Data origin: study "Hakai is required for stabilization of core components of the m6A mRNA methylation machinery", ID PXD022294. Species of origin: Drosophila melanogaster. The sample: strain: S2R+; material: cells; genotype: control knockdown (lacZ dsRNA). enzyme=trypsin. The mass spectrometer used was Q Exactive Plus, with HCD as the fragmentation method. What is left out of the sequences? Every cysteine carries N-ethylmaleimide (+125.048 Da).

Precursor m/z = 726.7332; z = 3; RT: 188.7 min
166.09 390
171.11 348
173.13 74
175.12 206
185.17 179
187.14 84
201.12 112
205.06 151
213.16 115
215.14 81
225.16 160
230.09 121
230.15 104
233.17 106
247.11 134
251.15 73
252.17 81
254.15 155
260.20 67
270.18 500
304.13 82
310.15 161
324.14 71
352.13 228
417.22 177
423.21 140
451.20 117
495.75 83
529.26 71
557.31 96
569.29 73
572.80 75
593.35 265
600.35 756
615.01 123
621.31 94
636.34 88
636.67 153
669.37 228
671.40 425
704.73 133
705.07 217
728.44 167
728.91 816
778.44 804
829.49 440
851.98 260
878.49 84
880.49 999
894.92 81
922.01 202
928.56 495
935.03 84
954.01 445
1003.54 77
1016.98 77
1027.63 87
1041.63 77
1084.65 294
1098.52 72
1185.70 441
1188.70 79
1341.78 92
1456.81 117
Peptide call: TAHLTSEIHFLQGQIELLK
Assignment confidence: 90%
Lower-ranked matches: none found
Error: -3.1 ppm; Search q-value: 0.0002
What each peak is:
166.09 390 none
171.11 348 none
173.13 74 none
175.12 206 none
185.17 179 none
187.14 84 y3 2+
201.12 112 none
205.06 151 none
213.16 115 none
215.14 81 none
225.16 160 none
230.09 121 none
230.15 104 none
233.17 106 none
247.11 134 none
251.15 73 none
252.17 81 none
254.15 155 none
260.20 67 y2
270.18 500 none
304.13 82 none
310.15 161 b3
324.14 71 none
352.13 228 none
417.22 177 none
423.21 140 none
451.20 117 none
495.75 83 b9 2+
529.26 71 none
557.31 96 none
569.29 73 b10 2+
572.80 75 none
593.35 265 none
600.35 756 none
615.01 123 none
621.31 94 none
636.34 88 none
636.67 153 none
669.37 228 y17 3+
671.40 425 none
704.73 133 none
705.07 217 none
728.44 167 none
728.91 816 none
778.44 804 none
829.49 440 none
851.98 260 none
878.49 84 y15 2+
880.49 999 none
894.92 81 none
922.01 202 none
928.56 495 none
935.03 84 y16 2+
954.01 445 none
1003.54 77 none
1016.98 77 none
1027.63 87 none
1041.63 77 y9
1084.65 294 none
1098.52 72 none
1185.70 441 none
1188.70 79 y10
1341.78 92 none
1456.81 117 none
Further peaks fit a co-eluting peptide: GLVM[Oxidation]GFVDGVTGVVTKPVTGAR/3 at m/z 726.06, with 171.11 b2, 175.12 y1, 270.18 b3, 417.22 b4, 600.35 y6, 621.31 b6, 728.44 y7, 829.49 y8, 928.56 y9, 1027.63 y10, 1084.65 y11, 1185.70 y12, 1341.78 y14, 1456.81 y15